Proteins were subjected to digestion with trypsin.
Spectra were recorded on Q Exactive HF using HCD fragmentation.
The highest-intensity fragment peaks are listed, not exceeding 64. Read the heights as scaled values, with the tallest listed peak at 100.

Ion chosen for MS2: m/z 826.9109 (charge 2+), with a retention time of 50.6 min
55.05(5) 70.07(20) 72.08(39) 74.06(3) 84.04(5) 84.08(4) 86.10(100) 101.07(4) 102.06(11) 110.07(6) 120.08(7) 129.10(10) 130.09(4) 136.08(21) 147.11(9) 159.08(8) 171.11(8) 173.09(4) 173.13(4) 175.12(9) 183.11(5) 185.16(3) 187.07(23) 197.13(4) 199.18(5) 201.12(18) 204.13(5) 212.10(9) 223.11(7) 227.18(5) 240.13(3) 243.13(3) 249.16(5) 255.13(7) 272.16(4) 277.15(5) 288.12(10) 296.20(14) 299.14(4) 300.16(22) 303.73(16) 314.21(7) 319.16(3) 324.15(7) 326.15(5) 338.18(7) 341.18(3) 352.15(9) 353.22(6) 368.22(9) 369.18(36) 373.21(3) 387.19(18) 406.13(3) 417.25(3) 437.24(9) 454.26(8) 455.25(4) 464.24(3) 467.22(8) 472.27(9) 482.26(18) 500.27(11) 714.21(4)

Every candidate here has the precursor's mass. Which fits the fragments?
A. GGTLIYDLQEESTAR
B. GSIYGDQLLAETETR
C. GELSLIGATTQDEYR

C fits best. Number of matched b and y ions: 1 for A, 1 for B and 7 for C.

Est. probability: 0.99
Interpreted peaks: immonium L/I (86.10), b4-H2O (369.18), b2 (187.07), b3 (300.16), immonium Y (136.08), b4 (387.19), b5-H2O (482.26), int(LS) (201.12), int(LSL-H2O) (296.20), immonium E (102.06), b5 (500.27), y1 (175.12), a5 (472.27), y3 (467.22), int(IG) (171.11), a2 (159.08), y2 (338.18), int(LSL) (314.21), int(LI-CO) (199.18), int(LI) (227.18), immonium E-H2O (84.04), int(LS-H2O) (183.11), int(LS-CO) (173.13), a3 (272.16), immonium Q (101.07), int(AT) (173.09), int(EL) (243.13), immonium T (74.06)